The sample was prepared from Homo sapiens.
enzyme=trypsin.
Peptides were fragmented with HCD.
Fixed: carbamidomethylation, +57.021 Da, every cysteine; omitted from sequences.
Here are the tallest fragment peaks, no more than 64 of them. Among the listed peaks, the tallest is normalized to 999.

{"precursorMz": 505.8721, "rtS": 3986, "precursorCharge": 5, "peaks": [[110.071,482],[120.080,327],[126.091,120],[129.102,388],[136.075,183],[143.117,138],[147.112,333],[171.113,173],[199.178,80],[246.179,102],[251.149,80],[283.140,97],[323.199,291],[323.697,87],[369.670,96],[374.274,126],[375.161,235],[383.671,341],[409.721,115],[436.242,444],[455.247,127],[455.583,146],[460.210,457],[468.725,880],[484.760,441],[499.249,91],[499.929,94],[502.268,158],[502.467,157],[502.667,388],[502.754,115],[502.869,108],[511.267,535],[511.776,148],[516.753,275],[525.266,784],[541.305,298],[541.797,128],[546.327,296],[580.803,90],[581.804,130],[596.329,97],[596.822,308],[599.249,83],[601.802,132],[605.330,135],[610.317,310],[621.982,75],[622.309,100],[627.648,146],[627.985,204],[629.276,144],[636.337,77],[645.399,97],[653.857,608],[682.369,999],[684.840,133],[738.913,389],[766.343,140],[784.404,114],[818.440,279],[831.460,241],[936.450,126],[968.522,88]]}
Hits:
* [Acetyl]-KAEEEHLGILGPQLHADVGDKVK (confidence 99%)
Mods: acetylation on the N-terminus | Calculated mass: 2524.3286 Da | Precursor mass error: -1.8 ppm | Cleavages seen: 16 of 22 | Species: Homo sapiens | Residues the ladder does not order: A2-E5, L7-G8, A16-D17, G19-D20
Peak labels: 110.071 = imm. H | 129.102 = y1-H2O | 143.117 = a1 | 147.112 = y1 | 171.113 = b1 | 246.179 = y2 | 251.149 = int HL | 283.140 = int GPQ | 323.199 = y6 2+ | 374.274 = y3 | 375.161 = b6-NH3 2+ | 383.671 = b6 2+ | 436.242 = y12 3+ | 455.247 = y13 3+ | 455.583 = y13 3+ M+1 | 460.210 = b8-NH3 2+ | 468.725 = b8 2+ | 484.760 = y9 2+ | 502.268 = prec-H2O 5+ | 502.467 = prec-NH3 5+ | 502.667 = prec-NH3 5+ M+1 | 502.869 = prec-NH3 5+ M+2 | 516.753 = b9-NH3 2+ | 525.266 = b9 2+ | 541.305 = y10 2+ | 546.327 = y5 | 581.804 = b10 2+ | 596.329 = y11-H2O 2+ | 596.822 = y11-NH3 2+ | 601.802 = b11-NH3 2+ | 605.330 = y11 2+ | 610.317 = b11 2+ | 627.648 = b17 3+ | 627.985 = b17 3+ M+1 | 629.276 = b5 | 645.399 = y6 | 653.857 = y12 2+ | 682.369 = y13 2+ | 738.913 = y14 2+ | 766.343 = b6 | 831.460 = y8 | 936.450 = b8 | 968.522 = y9